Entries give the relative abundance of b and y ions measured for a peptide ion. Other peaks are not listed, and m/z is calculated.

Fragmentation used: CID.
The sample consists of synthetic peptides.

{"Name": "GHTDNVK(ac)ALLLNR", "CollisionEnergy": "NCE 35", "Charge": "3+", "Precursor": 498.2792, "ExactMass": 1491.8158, "ms2": {"175.119": [3, "y(1)"], "258.169": [2, "y(4)^2+"], "289.162": [22, "y(2)"], "312.640": [2, "b(6)^2+"], "314.711": [8, "y(5)^2+"], "350.229": [6, "y(6)^2+"], "397.693": [40, "b(7)^2+"], "402.246": [78, "y(3)"], "411.162": [2, "b(4)"], "433.212": [41, "b(8)^2+"], "435.282": [11, "y(7)^2+"], "484.816": [3, "y(8)^2+"], "489.754": [71, "b(9)^2+"], "515.330": [39, "y(4)"], "525.205": [3, "b(5)"], "546.296": [100, "b(10)^2+"], "602.838": [42, "b(11)^2+"], "624.274": [9, "b(6)"], "628.414": [21, "y(5)"], "649.875": [2, "y(11)^2+"], "659.859": [8, "b(12)^2+"], "699.451": [34, "y(6)"], "794.379": [6, "b(7)"], "865.416": [11, "b(8)"], "869.557": [2, "y(7)"], "978.500": [5, "b(9)"]}}

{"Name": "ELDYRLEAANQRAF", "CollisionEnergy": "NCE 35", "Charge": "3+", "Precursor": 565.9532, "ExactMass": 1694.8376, "ms2": {"166.086": [6, "y(1)"], "197.116": [2, "y(3)^2+"], "237.123": [5, "y(2)"], "243.134": [5, "b(2)"], "261.145": [2, "y(4)^2+"], "318.167": [22, "y(5)^2+"], "339.166": [5, "b(5)^2+"], "353.685": [16, "y(6)^2+"], "358.161": [2, "b(3)"], "389.204": [17, "y(7)^2+"], "393.224": [23, "y(3)"], "395.708": [2, "b(6)^2+"], "453.725": [7, "y(8)^2+"], "460.230": [6, "b(7)^2+"], "495.748": [7, "b(8)^2+"], "510.267": [8, "y(9)^2+"], "521.283": [100, "y(4)"], "531.267": [25, "b(9)^2+"], "588.318": [31, "y(10)^2+"], "635.326": [80, "y(5)"], "652.318": [5, "b(11)^2+"], "669.849": [12, "y(11)^2+"], "677.325": [5, "b(5)"], "706.363": [28, "y(6)"], "727.363": [59, "y(12)^2+"], "730.368": [7, "b(12)^2+"], "765.887": [24, "b(13)^2+"], "777.400": [31, "y(7)"], "790.409": [2, "b(6)"], "906.443": [3, "y(8)"], "919.452": [2, "b(7)"]}}

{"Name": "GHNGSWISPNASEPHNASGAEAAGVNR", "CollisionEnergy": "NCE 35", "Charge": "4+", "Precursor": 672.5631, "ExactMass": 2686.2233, "ms2": {"289.162": [3, "y(2)"], "294.167": [2, "y(6)^2+"], "358.688": [2, "y(7)^2+"], "376.677": [2, "b(7)^2+"], "388.230": [10, "y(3)"], "420.193": [5, "b(8)^2+"], "445.252": [80, "y(4)"], "516.289": [30, "y(5)"], "561.260": [4, "b(11)^2+"], "562.585": [2, "b(16)^3+"], "586.264": [3, "b(17)^3+"], "587.326": [14, "y(6)"], "604.776": [4, "b(12)^2+"], "615.275": [2, "b(18)^3+"], "616.958": [76, "y(19)^3+"], "627.303": [1, "y(13)^2+"], "634.282": [2, "b(19)^3+"], "639.263": [2, "b(6)"], "645.968": [20, "y(20)^3+"], "657.961": [11, "b(20)^3+"], "700.975": [45, "b(21)^3+"], "716.369": [6, "y(7)"], "717.823": [2, "b(14)^2+"], "724.654": [100, "b(22)^3+"], "740.350": [2, "y(15)^2+"], "748.334": [75, "b(23)^3+"], "752.347": [10, "b(7)"], "767.341": [25, "b(24)^3+"], "783.866": [10, "y(16)^2+"], "800.363": [11, "b(25)^3+"], "819.385": [4, "y(17)^2+"], "838.378": [1, "b(26)^3+"], "839.379": [26, "b(8)"], "844.427": [2, "y(9)"], "876.406": [4, "y(18)^2+"], "878.893": [4, "b(17)^2+"], "922.409": [5, "b(18)^2+"], "924.933": [30, "y(19)^2+"], "950.920": [7, "b(19)^2+"], "968.449": [12, "y(20)^2+"], "986.438": [14, "b(20)^2+"], "1050.960": [28, "b(21)^2+"], "1086.478": [16, "b(22)^2+"], "1150.507": [3, "b(24)^2+"]}}

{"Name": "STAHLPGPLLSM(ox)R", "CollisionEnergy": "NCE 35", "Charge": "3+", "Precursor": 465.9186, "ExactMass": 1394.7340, "ms2": {"175.119": [1, "y(1)"], "189.087": [2, "b(2)"], "199.095": [1, "b(4)^2+"], "261.639": [12, "y(4)^2+"], "304.164": [2, "b(6)^2+"], "322.154": [8, "y(2)"], "366.707": [30, "y(6)^2+"], "381.201": [44, "b(8)^2+"], "395.218": [3, "y(7)^2+"], "397.183": [2, "b(4)"], "409.186": [90, "y(3)"], "437.743": [76, "b(9)^2+"], "443.744": [10, "y(8)^2+"], "494.285": [46, "b(10)^2+"], "500.286": [3, "y(9)^2+"], "510.267": [7, "b(5)"], "522.270": [100, "y(4)"], "537.801": [10, "b(11)^2+"], "568.816": [1, "y(10)^2+"], "604.334": [17, "y(11)^2+"], "607.320": [2, "b(6)"], "611.318": [1, "b(12)^2+"], "635.354": [21, "y(5)"], "654.858": [2, "y(12)^2+"], "664.341": [27, "b(7)"], "732.407": [2, "y(6)"], "761.394": [2, "b(8)"], "789.429": [1, "y(7)"], "874.478": [18, "b(9)"], "886.482": [1, "y(8)"]}}

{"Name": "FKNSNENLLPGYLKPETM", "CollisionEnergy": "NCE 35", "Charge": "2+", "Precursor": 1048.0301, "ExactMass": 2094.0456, "ms2": {"477.201": [16, "y(4)"], "591.289": [2, "b(5)"], "605.296": [12, "y(5)"], "689.344": [1, "b(12)^2+"], "718.380": [7, "y(6)"], "720.331": [6, "b(6)"], "745.886": [4, "b(13)^2+"], "809.933": [1, "b(14)^2+"], "834.374": [4, "b(7)"], "853.427": [1, "y(15)^2+"], "858.459": [2, "b(15)^2+"], "881.444": [7, "y(7)"], "922.981": [6, "b(16)^2+"], "938.465": [4, "y(8)"], "947.458": [12, "b(8)"], "973.505": [6, "b(17)^2+"], "974.496": [3, "y(17)^2+"], "1035.518": [100, "y(9)"], "1060.542": [45, "b(9)"], "1148.602": [21, "y(10)"], "1157.595": [2, "b(10)"], "1214.616": [2, "b(11)"], "1261.686": [4, "y(11)"], "1375.729": [8, "y(12)"], "1377.680": [11, "b(12)"], "1490.764": [14, "b(13)"], "1504.772": [2, "y(13)"], "1618.815": [31, "y(14)"], "1705.847": [2, "y(15)"], "1819.890": [4, "y(16)"]}}

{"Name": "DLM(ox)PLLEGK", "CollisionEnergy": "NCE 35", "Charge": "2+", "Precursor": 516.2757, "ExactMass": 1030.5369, "ms2": {"204.134": [4, "y(2)"], "229.118": [8, "b(2)"], "333.177": [9, "y(3)"], "376.154": [19, "b(3)"], "402.220": [35, "y(7)^2+"], "446.261": [4, "y(4)"], "458.762": [5, "y(8)^2+"], "586.291": [3, "b(5)"], "656.398": [100, "y(6)"], "699.375": [8, "b(6)"], "803.433": [32, "y(7)"], "828.417": [5, "b(7)"]}}

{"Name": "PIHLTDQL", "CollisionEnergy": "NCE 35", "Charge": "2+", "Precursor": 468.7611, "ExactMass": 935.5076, "ms2": {"260.160": [6, "y(2)"], "339.184": [18, "b(6)^2+"], "348.203": [14, "b(3)"], "375.187": [4, "y(3)"], "403.214": [100, "b(7)^2+"], "461.287": [9, "b(4)"], "476.235": [2, "y(4)"], "562.335": [16, "b(5)"], "589.319": [3, "y(5)"], "677.362": [22, "b(6)"], "726.378": [1, "y(6)"], "805.420": [52, "b(7)"]}}

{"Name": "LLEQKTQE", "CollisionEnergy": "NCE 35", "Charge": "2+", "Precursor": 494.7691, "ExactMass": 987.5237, "ms2": {"148.060": [4, "y(1)"], "227.175": [40, "b(2)"], "276.119": [3, "y(2)"], "356.218": [11, "b(3)"], "357.213": [2, "b(6)^2+"], "377.167": [4, "y(3)"], "381.685": [10, "y(6)^2+"], "421.243": [7, "b(7)^2+"], "438.227": [13, "y(7)^2+"], "484.277": [6, "b(4)"], "505.262": [11, "y(4)"], "612.372": [4, "b(5)"], "633.320": [26, "y(5)"], "713.419": [6, "b(6)"], "762.363": [100, "y(6)"], "841.478": [16, "b(7)"], "875.447": [5, "y(7)"]}}

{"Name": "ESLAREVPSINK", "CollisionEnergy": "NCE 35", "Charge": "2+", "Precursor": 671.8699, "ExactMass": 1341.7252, "ms2": {"261.156": [20, "y(2)"], "374.240": [4, "y(3)"], "441.738": [1, "b(8)^2+"], "461.272": [6, "y(4)"], "471.772": [1, "y(8)^2+"], "485.254": [2, "b(9)^2+"], "507.291": [1, "y(9)^2+"], "541.796": [14, "b(10)^2+"], "557.304": [6, "b(5)"], "558.325": [71, "y(5)"], "563.833": [3, "y(10)^2+"], "598.817": [3, "b(11)^2+"], "607.349": [23, "y(11)^2+"], "657.393": [8, "y(6)"], "686.347": [12, "b(6)"], "785.415": [100, "b(7)"], "786.436": [40, "y(7)"], "882.468": [5, "b(8)"], "942.537": [2, "y(8)"], "969.500": [12, "b(9)"], "1013.574": [2, "y(9)"], "1082.584": [52, "b(10)"], "1196.627": [25, "b(11)"], "1213.690": [3, "y(11)"]}}

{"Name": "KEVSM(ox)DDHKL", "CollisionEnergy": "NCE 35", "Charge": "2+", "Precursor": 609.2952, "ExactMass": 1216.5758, "ms2": {"260.197": [6, "y(2)"], "357.213": [3, "b(3)"], "397.256": [24, "y(3)"], "431.192": [5, "y(7)^2+"], "479.700": [7, "b(8)^2+"], "512.283": [20, "y(4)"], "543.748": [98, "b(9)^2+"], "545.248": [43, "y(9)^2+"], "591.281": [100, "b(5)"], "627.310": [12, "y(5)"], "706.308": [7, "b(6)"], "821.335": [20, "b(7)"], "861.377": [12, "y(7)"], "958.393": [18, "b(8)"], "960.445": [16, "y(8)"], "1089.488": [7, "y(9)"]}}

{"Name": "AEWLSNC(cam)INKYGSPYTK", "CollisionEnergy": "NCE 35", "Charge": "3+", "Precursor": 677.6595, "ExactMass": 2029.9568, "ms2": {"201.087": [4, "b(2)"], "387.166": [13, "b(3)"], "408.200": [1, "y(7)^2+"], "411.224": [3, "y(3)"], "472.248": [13, "y(8)^2+"], "500.250": [15, "b(4)"], "508.277": [8, "y(4)"], "529.269": [8, "y(9)^2+"], "585.811": [2, "y(10)^2+"], "587.282": [4, "b(5)"], "595.309": [5, "y(5)"], "608.793": [10, "b(10)^2+"], "652.330": [28, "y(6)"], "665.827": [33, "y(11)^2+"], "690.324": [3, "b(11)^2+"], "718.835": [5, "b(12)^2+"], "722.848": [5, "y(12)^2+"], "762.351": [7, "b(13)^2+"], "766.364": [65, "y(13)^2+"], "815.393": [8, "y(7)"], "822.906": [40, "y(14)^2+"], "861.356": [2, "b(7)"], "892.409": [2, "b(15)^2+"], "915.946": [100, "y(15)^2+"], "943.488": [4, "y(8)"], "974.440": [2, "b(8)"], "1088.483": [2, "b(9)"], "1216.578": [3, "b(10)"]}}

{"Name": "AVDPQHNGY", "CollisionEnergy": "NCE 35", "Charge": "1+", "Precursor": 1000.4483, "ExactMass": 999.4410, "ms2": {"490.204": [19, "y(4)"], "648.310": [13, "b(6)"], "715.316": [100, "y(6)"], "762.353": [24, "b(7)"], "819.374": [14, "b(8)"], "830.343": [14, "y(7)"]}}